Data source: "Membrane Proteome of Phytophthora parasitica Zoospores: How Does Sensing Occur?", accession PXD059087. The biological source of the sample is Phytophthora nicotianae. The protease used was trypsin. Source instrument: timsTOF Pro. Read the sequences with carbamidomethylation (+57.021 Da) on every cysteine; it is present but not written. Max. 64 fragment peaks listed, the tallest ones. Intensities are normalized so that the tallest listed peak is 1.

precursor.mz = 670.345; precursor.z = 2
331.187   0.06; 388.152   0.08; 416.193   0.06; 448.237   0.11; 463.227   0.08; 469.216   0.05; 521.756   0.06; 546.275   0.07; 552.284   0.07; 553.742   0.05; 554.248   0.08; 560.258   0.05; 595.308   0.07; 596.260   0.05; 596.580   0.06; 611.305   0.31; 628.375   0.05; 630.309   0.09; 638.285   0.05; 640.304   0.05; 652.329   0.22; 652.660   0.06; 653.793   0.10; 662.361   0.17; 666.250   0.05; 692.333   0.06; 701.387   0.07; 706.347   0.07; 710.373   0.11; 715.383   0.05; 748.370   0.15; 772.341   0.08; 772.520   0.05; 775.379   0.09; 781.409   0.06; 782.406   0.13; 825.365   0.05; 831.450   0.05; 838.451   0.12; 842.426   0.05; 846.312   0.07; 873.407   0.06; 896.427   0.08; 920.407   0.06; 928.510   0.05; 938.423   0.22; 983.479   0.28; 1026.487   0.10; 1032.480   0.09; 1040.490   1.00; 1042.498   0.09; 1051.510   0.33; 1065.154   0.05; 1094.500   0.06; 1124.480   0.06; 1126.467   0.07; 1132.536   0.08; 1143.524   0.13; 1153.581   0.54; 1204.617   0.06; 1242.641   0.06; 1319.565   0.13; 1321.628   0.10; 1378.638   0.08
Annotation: [(448.24, "y4"), (611.31, "y5"), (710.37, "y6"), (781.41, "y7"), (896.43, "y8"), (983.48, "y9"), (1040.49, "y10"), (1153.58, "y11"), (630.31, "b7")]
Matches:
1. VSIGSDAVYTAEK (0.99)
Monoisotopic mass: 1338.6667 Da; Explained intensity: 36%; Source protein: Imidazole glycerol phosphate synthase hisHF (AM587_10011797, W2FRF3); Position in protein: 357-369; Organism: Phytophthora nicotianae; Observed mass: 1338.675 Da